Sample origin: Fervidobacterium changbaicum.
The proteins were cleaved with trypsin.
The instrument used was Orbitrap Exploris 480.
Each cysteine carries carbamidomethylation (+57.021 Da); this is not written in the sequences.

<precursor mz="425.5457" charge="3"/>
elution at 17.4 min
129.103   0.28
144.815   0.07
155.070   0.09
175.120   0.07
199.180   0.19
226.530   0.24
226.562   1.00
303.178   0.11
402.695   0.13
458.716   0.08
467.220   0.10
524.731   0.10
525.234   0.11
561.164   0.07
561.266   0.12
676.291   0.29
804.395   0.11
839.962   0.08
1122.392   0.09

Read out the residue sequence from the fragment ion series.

Precursor m/z = 425.5457, charge = 3+, neutral mass = 1273.615 Da.

With water plus a proton (19.018) as the starting point, the y ladder from the C-terminus reads:
y1 175.120: +156.102 = R
y2 303.178: +128.058 = Q
y4 561.266: +258.088 = a gap consistent with E + E
y5 676.291: +115.025 = D
y6 804.395: +128.104 = K
From: last y ion; to: whole peptide (MH+); difference: 470.23 = an unread stretch

These steps get as far as <gap 470.23>KD<gap 258.088>QR, leaving the gaps open.

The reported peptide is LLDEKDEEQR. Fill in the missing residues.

LLDE accounts for the 470.23 gap (calc. 470.238).
EE accounts for the 258.088 gap (calc. 258.085).
Peptide mass: 1273.615 Da (calculated).

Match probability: 99%
Peak assignments:
mz,ion
676.291,y5+
199.180,a2+
402.695,y6++
561.266,y4+
804.395,y6+
303.178,y2+
525.234,y8++ M+1
467.220,y7++
524.731,y8++
175.120,y1+